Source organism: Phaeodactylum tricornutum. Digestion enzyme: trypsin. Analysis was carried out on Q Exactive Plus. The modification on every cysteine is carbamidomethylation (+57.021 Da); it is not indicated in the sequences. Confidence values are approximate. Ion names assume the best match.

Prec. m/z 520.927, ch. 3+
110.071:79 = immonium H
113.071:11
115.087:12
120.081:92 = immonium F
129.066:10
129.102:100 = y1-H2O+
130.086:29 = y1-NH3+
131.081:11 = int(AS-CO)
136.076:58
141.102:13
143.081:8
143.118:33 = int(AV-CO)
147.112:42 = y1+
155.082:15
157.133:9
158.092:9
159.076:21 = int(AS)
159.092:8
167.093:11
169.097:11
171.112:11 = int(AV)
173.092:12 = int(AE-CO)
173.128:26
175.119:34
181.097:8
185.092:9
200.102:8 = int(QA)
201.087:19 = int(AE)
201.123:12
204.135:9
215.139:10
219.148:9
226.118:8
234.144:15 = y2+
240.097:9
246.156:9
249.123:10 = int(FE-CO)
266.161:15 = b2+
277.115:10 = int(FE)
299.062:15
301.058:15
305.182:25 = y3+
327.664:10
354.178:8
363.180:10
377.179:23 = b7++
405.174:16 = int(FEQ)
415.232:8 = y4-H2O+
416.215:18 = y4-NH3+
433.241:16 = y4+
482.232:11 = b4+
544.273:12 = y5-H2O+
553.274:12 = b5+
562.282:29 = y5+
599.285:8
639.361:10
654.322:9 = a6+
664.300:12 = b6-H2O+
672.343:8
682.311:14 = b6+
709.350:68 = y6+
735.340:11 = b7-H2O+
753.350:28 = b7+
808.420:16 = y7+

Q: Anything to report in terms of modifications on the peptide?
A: No, there is none to report.

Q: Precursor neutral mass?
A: Neutral mass = 3 × (m/z − 1.00728) = 1559.759 Da.

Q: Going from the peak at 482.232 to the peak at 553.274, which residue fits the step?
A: Observed 71.042, residue mass 71.037, matched to alanine (A).

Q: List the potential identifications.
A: HKTDAEAVFEQASK (high, 99%)

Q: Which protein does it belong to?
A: FAD-binding domain-containing protein (PTTT1_LOCUS5218, A0A8J9S087), residues 363 to 376.